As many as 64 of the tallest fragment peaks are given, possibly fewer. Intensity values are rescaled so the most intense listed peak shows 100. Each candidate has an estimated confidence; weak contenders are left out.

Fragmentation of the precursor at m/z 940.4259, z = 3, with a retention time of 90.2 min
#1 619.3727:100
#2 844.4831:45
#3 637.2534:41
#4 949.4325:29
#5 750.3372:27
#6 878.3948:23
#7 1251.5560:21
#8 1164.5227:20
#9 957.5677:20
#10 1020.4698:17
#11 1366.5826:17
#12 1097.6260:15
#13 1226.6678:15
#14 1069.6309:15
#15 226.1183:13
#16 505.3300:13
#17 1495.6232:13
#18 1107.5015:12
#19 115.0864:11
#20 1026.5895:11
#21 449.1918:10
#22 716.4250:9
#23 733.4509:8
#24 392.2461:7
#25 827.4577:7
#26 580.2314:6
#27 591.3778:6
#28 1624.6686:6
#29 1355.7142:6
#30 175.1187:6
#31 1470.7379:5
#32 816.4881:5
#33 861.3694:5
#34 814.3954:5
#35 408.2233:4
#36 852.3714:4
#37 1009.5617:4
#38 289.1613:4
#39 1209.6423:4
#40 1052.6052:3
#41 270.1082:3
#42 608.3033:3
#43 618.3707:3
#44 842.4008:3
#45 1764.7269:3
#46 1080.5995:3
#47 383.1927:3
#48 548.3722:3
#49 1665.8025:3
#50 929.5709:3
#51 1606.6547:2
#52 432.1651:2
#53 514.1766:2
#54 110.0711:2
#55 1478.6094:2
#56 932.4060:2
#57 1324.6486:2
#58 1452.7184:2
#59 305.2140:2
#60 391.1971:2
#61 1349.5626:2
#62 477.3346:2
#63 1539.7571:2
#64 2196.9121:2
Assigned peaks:
  619.3727 b3+
  844.4831 b5+
  637.2534 y5+
  949.4325 y8+
  750.3372 y6+
  878.3948 y7+
  1251.5560 y12+
  1164.5227 y11+
  957.5677 b6+
  1020.4698 y9+
  1366.5826 y13+
  1097.6260 b8-H3PO4+
  1226.6678 b9-H3PO4+
  226.1183 internal PQ
  505.3300 b2+
  1495.6232 y14+
  1107.5015 y10+
  1026.5895 b7-H3PO4+
  449.1918 y3+
  716.4250 b4+
  392.2461 b1+
  827.4577 b5-NH3+
  580.2314 y4+
  591.3778 a3+
  1624.6686 y15+
  1355.7142 b10-H3PO4+
  175.1187 y1+
  1470.7379 b11-H3PO4+
  816.4881 a5+
  861.3694 y7-NH3+
  289.1613 y2+
  1764.7269 y17-H3PO4+
  929.5709 a6+
  1606.6547 y15-H2O+
  432.1651 y3-NH3+
  1478.6094 y14-NH3+
  932.4060 y8-NH3+
  1324.6486 b9+
  305.2140 tag ion
  1349.5626 y13-NH3+
  477.3346 a2+
Putative peptide: [TMTpro]-SLNPQIS[Phospho]AEEDSGSAAQLGMC[Carbamidomethyl]NR
Confidence: very high
Formula: C104[13C]7H185N32[15N]2O45PS2
Calculated monoisotopic mass: 2818.2588 Da
Precursor mass error: -1.0 ppm
Intensity explained: 85%
Backbone bonds with an ion: 21 of 22
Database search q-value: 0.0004
Observed mass: 2818.256 Da
Order taken from the database: S7-A8

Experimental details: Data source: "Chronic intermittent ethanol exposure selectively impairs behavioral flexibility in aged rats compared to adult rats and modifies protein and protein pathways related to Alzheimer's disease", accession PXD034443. Organism of origin: Rattus norvegicus. Conditions of this sample: material: hippocampus; time: young adult (8 weeks old at start); extract: phosphopeptide enrichment; tmt mix: ethanol gavage and water gavage rats; fraction: 10. Protease for the digest: trypsin. Spectrometer: Q Exactive HF.